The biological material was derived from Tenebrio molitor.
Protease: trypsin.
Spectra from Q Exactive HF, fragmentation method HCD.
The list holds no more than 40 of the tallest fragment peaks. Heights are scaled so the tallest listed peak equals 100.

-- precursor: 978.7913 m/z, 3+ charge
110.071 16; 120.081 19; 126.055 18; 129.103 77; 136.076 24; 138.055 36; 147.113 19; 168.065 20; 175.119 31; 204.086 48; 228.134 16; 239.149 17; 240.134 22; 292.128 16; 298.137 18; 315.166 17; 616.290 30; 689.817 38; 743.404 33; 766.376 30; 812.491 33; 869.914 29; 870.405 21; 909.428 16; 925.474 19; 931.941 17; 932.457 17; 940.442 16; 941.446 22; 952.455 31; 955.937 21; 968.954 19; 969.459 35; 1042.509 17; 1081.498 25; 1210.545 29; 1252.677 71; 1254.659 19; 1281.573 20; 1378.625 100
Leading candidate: ADKTEAPKDEVAETAPAEEWSEDFIR
Est. probability: 90%
Mods: none
Calculated mass: 2933.3567 Da
Matched intensity: 37%
Bonds covered: 9 of 25
Observed mass: 2933.352 Da
Order not fixed by the main ion series: A1-K3, T4-A6, P7-A15, S21-I25
Fragment annotation:
175.119 → y1
766.376 → y6
952.455 → y7
1081.498 → y8
1210.545 → y9
1281.573 → y10
1378.625 → y11
689.817 → y11++
315.166 → b3
616.290 → b6
298.137 → b3-NH3
240.134 → internal APA
120.081 → F immonium